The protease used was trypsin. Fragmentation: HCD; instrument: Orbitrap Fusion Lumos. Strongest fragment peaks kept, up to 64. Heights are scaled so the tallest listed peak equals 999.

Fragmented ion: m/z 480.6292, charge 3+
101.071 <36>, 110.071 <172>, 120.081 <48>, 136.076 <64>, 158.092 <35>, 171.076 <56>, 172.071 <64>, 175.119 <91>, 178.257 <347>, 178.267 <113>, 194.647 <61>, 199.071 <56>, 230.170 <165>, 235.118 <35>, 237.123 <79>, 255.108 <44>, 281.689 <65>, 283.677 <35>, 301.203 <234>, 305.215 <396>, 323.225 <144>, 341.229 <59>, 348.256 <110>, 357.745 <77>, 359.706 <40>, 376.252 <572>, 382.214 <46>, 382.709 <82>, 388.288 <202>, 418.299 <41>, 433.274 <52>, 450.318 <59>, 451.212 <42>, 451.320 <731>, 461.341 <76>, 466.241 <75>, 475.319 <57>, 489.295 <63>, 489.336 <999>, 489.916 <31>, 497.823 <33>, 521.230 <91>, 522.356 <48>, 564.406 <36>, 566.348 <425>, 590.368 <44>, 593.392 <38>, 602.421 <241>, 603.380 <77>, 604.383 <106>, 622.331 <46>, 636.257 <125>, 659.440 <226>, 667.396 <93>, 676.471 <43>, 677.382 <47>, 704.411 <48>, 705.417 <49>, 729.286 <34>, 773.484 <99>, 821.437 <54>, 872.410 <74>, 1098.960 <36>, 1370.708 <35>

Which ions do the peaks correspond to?
172.071 is internal GN; 283.677 is y2++; 305.215 is whole tag; 348.256 is a1; 376.252 is b1; 382.214 is y4-H2O++; 382.709 is y4-NH3++; 451.320 is y1; 461.341 is a2; 489.336 is b2; 566.348 is y2; 602.421 is b3; 659.440 is b4; 667.396 is y3; 773.484 is b5; 821.437 is y5-NH3

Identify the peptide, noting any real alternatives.
(+304.21)-ALLGNTDK(+304.21) (confidence 99%)

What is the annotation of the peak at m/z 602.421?
Peak m/z 602.421 -> b3: the first 3 residues (ALL), charge 1+.

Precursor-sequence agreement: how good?
A theoretical m/z of 480.6286 puts the error at +1.2 ppm.

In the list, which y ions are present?
y1, y2 and y3.